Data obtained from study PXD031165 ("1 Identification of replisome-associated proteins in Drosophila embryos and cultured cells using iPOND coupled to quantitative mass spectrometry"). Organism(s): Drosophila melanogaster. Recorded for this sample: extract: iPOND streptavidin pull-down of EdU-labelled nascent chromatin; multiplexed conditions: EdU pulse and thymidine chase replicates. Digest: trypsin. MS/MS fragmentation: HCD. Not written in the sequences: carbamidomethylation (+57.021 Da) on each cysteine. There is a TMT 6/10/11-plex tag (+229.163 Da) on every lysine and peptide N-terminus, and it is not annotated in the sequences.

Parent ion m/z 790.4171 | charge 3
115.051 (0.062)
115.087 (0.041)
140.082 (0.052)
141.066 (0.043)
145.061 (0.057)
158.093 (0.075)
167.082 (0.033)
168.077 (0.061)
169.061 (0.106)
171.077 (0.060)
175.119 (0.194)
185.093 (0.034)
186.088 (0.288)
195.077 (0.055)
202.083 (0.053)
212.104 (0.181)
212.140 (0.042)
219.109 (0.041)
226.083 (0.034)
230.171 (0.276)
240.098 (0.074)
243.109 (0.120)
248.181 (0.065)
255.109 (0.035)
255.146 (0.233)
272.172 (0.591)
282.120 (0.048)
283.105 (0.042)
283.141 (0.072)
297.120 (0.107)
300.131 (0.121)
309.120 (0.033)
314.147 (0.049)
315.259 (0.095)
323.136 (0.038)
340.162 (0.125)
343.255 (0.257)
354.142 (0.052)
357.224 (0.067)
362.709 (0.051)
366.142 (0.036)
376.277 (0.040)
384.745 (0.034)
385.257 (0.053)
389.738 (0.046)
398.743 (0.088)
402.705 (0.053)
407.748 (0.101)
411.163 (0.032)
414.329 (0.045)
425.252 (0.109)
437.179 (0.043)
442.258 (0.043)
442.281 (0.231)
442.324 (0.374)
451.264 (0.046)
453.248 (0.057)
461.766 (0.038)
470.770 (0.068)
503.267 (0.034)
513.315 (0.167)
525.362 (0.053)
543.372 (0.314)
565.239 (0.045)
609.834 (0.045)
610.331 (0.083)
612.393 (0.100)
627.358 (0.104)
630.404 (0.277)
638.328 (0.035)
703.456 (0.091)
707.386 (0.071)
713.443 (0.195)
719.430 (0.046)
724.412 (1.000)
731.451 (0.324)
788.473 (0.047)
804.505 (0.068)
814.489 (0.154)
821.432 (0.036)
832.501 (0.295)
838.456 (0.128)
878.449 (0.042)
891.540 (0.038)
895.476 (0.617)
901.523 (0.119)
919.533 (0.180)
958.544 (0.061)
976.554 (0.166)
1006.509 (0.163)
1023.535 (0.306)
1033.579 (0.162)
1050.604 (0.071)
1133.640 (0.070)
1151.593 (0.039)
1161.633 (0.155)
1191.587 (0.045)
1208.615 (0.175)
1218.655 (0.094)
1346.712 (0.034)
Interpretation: LVTSTTSGGQGQQGNPNAGLPR
Posterior probability: 99%
Also possible: nothing close
Theoretical neutral mass: 2368.2298 Da
Cleavages seen: 21 of 21
Protein: Negative elongation factor A (Nelf-A, Q86NP2)
Residues: 1099-1120
Protein's organism: Drosophila melanogaster
Ions assigned: 175.119 [y1+]; 272.172 [y2+]; 385.257 [y3+]; 442.281 [y4+]; 513.315 [y5+]; 627.358 [y6+]; 724.412 [y7+]; 362.709 [y7++]; 838.456 [y8+]; 895.476 [y9+]; 1023.535 [y10+]; 1151.593 [y11+]; 1208.615 [y12+]; 343.255 [b1+]; 442.324 [b2+]; 543.372 [b3+]; 630.404 [b4+]; 731.451 [b5+]; 832.501 [b6+]; 919.533 [b7+]; 976.554 [b8+]; 1033.579 [b9+]; 1161.633 [b10+]; 1218.655 [b11+]; 1346.712 [b12+]; 158.093 [y1-NH3+]; 255.146 [y2-NH3+]; 425.252 [y4-NH3+]; 610.331 [y6-NH3+]; 707.386 [y7-NH3+]; 821.432 [y8-NH3+]; 878.449 [y9-NH3+]; 1006.509 [y10-NH3+]; 1191.587 [y12-NH3+]; 525.362 [b3-H2O+]; 612.393 [b4-H2O+]; 713.443 [b5-H2O+]; 814.489 [b6-H2O+]; 901.523 [b7-H2O+]; 958.544 [b8-H2O+]; 315.259 [a1+]; 414.329 [a2+]; 703.456 [a5+]; 804.505 [a6+]; 891.540 [a7+]; 1133.640 [a10+]; 115.051 [int GG]; 145.061 [int SG]; 186.088 [int GQ]; 202.083 [int SGG]; 212.104 [int NP]; 243.109 [int GGQ]; 283.141 [int PNA]; 300.131 [int QGN]; 314.147 [int QGQ]; 340.162 [int PNAG]; 453.248 [int PNAGL]; 230.171 [whole tag]